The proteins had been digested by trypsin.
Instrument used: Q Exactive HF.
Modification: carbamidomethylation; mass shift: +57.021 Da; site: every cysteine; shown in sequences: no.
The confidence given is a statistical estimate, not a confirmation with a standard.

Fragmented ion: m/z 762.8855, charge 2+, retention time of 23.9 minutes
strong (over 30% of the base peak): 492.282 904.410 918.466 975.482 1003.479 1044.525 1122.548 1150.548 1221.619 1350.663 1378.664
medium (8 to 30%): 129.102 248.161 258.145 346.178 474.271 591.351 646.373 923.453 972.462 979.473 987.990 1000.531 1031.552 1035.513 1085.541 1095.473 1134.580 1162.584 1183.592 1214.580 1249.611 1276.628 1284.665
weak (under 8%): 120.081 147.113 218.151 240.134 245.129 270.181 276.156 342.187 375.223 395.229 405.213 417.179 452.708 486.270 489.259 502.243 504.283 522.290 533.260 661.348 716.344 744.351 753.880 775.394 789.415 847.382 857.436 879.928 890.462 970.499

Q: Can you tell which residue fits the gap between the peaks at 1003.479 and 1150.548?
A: Difference 147.069, in line with phenylalanine (F) (residue mass 147.068).

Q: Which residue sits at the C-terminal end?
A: Lysine, symbol K.

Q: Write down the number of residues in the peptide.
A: Number of residues: 13.

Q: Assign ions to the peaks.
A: b9 = 1003.479 | a11 = 1221.619 | b10 = 1150.548 | a10 = 1122.548 | b8 = 904.410 | a9 = 975.482 | b12 = 1378.664 | a12 = 1350.663 | b11 = 1249.611 | y10 = 1183.592 | y1-H2O = 129.102 | y2-H2O = 258.145 | b8^2 = 452.708 | b6 = 716.344 | y6-NH3 = 661.348 | y7^2 = 405.213 | y1 = 147.113 | b7 = 847.382 | y2 = 276.156 | precursor-H2O^2 = 753.880 | y4-H2O = 504.283 | b9^2 = 502.243 | y3 = 375.223 | y4 = 522.290 | imm(F) = 120.081 | b3 = 342.187

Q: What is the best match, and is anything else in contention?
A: NARPNYMGVFVEK
How sure: 99%

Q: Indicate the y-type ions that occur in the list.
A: y1, y2, y3, y4, y7 and y10.

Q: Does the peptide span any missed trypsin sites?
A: None present.